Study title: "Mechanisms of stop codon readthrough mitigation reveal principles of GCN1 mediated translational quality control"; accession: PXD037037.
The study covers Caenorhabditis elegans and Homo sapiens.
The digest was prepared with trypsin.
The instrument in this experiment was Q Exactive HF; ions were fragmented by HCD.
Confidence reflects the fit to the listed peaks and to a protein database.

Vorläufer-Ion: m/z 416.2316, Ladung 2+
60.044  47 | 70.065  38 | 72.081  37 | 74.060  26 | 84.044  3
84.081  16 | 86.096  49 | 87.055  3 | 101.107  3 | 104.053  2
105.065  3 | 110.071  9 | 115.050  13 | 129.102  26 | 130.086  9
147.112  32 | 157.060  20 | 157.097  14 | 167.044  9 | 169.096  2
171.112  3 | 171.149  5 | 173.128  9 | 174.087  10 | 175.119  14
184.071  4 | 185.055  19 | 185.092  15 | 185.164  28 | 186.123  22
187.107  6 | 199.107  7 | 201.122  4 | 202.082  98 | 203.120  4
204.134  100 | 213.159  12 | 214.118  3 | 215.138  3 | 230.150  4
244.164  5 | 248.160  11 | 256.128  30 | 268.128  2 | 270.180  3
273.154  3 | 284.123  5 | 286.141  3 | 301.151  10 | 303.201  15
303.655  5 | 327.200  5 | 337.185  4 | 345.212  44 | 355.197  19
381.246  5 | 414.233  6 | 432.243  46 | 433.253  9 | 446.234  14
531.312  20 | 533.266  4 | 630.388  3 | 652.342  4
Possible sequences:
- SNVVSPTK (very high)
PTMs: none
Intensity explained: 59%
Cleavages seen: 6 of 7
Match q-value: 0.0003
Protein: La-related protein 4 (LARP4, Q71RC2)
Taxon: Homo sapiens
Observed mass: 830.449 Da
Ion assignments:
147.11	y1
248.16	y2
345.21	y3
432.24	y4
531.31	y5
202.08	b2
301.15	b3
129.10	y1-H2O
130.09	y1-NH3
230.15	y2-H2O
327.20	y3-H2O
414.23	y4-H2O
184.07	b2-H2O
185.06	b2-NH3
284.12	b3-NH3
60.04	a1
174.09	a2
273.15	a3
157.10	internal SP-CO
169.10	internal VS-H2O
171.11	internal PT-CO
185.09	internal SP
186.12	internal NV-CO
187.11	internal VS
199.11	internal PT
214.12	internal NV
268.13	internal SPT-H2O
286.14	internal SPT
70.07	imm(P)
72.08	imm(V)
74.06	imm(T)
84.08	imm(K-NH3)
87.06	imm(N)
101.11	imm(K)